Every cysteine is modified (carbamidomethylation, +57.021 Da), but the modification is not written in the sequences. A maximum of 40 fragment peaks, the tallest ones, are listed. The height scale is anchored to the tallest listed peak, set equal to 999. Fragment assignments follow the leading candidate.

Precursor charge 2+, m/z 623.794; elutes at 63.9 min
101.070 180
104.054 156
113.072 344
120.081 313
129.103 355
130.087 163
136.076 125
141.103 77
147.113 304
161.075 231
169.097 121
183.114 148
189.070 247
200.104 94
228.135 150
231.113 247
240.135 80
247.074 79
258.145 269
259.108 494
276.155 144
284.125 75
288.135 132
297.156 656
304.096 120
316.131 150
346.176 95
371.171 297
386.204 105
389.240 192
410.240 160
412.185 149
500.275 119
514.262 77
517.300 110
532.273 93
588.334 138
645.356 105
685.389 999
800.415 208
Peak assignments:
101.070: imm Q
104.054: imm M
120.081: imm F
129.103: y1-H2O
130.087: y1-NH3
141.103: int(PA-CO)
147.113: y1
161.075: int(GM-CO)
169.097: int(PA)
189.070: int(GM)
200.104: int(AQ)
231.113: a2
247.074: int(MD)
258.145: y2-H2O
259.108: b2
276.155: y2
284.125: int(DPA)
288.135: a3
297.156: int(PAQ)
304.096: int(GMD)
316.131: b3
389.240: y3
410.240: int(PAQL)
412.185: int(DPAQ)
500.275: y4-NH3
517.300: y4
588.334: y5
685.389: y6
800.415: y7
Sequence: [Gln->pyro-Glu]-QFGMDPAQLEK, probability 0.99
Molecular formula: C55H83N13O18S
Theoretical neutral mass: 1245.5700 Da
Explained intensity: 80%
Backbone bonds with an ion: 9 of 10
Precursor neutral mass: 1245.573 Da
Residues whose order the peaks leave open: Q1-F2

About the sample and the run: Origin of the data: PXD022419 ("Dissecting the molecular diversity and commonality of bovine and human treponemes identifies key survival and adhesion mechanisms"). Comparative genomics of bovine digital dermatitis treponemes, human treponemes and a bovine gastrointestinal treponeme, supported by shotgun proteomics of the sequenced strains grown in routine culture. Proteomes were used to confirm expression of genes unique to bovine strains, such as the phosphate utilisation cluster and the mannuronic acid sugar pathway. Proteolysis: trypsin. Mass spectrometer used: Q Exactive.